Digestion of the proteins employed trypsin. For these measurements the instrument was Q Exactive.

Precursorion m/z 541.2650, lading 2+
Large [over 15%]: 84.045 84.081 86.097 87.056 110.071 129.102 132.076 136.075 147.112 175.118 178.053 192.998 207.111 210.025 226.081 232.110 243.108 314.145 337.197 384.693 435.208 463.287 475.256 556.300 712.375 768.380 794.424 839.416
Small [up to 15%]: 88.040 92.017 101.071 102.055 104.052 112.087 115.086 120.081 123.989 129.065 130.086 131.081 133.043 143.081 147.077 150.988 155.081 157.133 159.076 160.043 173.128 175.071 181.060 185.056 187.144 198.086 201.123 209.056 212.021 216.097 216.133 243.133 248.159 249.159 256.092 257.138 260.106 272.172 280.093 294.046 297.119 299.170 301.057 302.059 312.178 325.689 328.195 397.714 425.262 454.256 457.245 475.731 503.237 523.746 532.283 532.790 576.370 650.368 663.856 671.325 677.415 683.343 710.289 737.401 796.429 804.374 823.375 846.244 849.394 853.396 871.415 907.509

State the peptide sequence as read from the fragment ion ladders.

Neutral mass 1080.515 Da (precursor m/z 541.2650, 2+).

The y-ion series, read from the C-terminus, with a start of 19.018 (water plus a proton):
y1 175.118: +156.100 = R
y2 312.178: +137.060 = H
y3 425.262: +113.084 = L/I
y4 556.300: +131.038 = M
y5 671.325: +115.025 = D
y6 768.380: +97.055 = P
y7 839.416: +71.036 = A
Delta (MH+ - last y): 242.11 = a gap, perhaps E + L/I, or N + Q

b ions read from the N-terminal end; the starting point is a proton (1.007):
b2 243.108: +242.101 = a gap, perhaps N + Q
b3 314.145: +71.037 = A

These steps get as far as [242.101]APDMLHR, leaving the gaps open. Leu and Ile weigh the same, so both are written L.

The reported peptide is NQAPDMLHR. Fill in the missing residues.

The gap of 242.101 is NQ, calculated 242.102.
Total: 1080.513 Da calculated, 1080.515 Da from the precursor.

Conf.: confident, 99%
Peak labels: 768.380 = y6, 243.108 = b2, 86.097 = immonium L/I, 839.416 = y7, 110.071 = immonium H, 175.118 = y1, 314.145 = b3, 226.081 = b2-NH3, 384.693 = y6(2+), 556.300 = y4, 84.045 = immonium Q-NH3, 87.056 = a1, 101.071 = immonium Q, 297.119 = b3-NH3, 112.087 = immonium R-NH3, 88.040 = immonium D, 671.325 = y5, 475.731 = y8-NH3(2+), 104.052 = immonium M, 425.262 = y3, 312.178 = y2